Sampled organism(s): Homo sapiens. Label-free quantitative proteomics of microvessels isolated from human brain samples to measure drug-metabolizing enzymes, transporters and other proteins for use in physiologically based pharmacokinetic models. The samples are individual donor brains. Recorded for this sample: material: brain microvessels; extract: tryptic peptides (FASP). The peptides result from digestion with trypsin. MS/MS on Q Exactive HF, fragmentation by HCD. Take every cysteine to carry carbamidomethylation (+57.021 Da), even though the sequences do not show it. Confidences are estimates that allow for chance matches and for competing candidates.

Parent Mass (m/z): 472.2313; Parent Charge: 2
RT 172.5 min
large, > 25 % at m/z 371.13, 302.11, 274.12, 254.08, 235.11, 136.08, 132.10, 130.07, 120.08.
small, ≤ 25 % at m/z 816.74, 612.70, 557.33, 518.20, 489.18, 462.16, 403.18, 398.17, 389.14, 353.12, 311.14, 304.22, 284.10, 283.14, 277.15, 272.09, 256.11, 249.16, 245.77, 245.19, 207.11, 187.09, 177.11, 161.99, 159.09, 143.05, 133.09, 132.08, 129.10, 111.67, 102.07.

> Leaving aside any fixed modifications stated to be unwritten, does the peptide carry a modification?
None to report.

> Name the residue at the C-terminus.
Leucine or isoleucine, L/I.

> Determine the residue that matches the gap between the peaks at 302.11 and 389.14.
Observed difference: 87.03. Matching residue: serine (S). Residue mass: 87.03.

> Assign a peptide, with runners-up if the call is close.
#1 DWSFYLL (90%)

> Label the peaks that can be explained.
120.08 imm(F), 132.10 y1, 136.08 imm(Y), 159.09 imm(W), 207.11 internal SF-CO, 235.11 internal SF, 245.19 y2, 249.16 internal YL-CO, 274.12 a2, 277.15 internal YL, 283.14 internal FY-CO, 284.10 b2-H2O, 302.11 b2, 311.14 internal FY, 371.13 b3-H2O, 389.14 b3, 398.17 internal SFY, 518.20 b4-H2O

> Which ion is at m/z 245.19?
The m/z 245.19 peak is y2, meaning the last 2 residues (LL), charge 1+.

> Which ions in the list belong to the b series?
b2 and b3.

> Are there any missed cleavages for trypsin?
There are none.

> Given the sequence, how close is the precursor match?
From the calculated m/z, 472.2316, an error of -0.7 ppm follows.